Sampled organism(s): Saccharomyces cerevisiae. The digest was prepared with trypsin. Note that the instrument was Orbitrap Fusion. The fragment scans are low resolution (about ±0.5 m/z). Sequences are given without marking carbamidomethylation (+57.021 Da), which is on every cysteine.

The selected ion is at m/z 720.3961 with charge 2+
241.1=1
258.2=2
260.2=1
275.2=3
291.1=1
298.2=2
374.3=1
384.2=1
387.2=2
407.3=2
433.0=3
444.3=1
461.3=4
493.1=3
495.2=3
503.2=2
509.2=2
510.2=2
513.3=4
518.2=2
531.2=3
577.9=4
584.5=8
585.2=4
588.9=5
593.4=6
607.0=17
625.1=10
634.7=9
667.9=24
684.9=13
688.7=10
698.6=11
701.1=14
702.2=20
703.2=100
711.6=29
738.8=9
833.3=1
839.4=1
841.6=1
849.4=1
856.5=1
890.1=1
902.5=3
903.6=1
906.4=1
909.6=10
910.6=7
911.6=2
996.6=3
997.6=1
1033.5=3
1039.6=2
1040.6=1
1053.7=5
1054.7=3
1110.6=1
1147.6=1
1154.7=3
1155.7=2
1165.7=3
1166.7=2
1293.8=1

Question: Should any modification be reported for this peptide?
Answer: None.

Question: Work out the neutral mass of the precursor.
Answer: 1438.778 Da, calculated as (m/z − 1.00728) × 2.

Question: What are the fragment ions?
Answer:
y2 275.2
y3 374.3
y5 584.5
y6 698.6
y8 909.6
y9 996.6
y10 1053.7
y11 1154.7
y11++ 577.9
y12++ 634.7
b6 531.2
b9 856.5
b12 1165.7
b6-H2O 513.3
prec-H2O++ 711.6
y8 isotope 910.6
y9 isotope 997.6
y10 isotope 1054.7
y11 isotope 1155.7
b12 isotope 1166.7

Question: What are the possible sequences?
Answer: TALTGSPNNPLVQK [very high]

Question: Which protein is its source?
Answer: Actin-related protein 7 (ARP7, Q12406), residues 274 to 287.

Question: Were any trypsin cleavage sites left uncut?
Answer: No.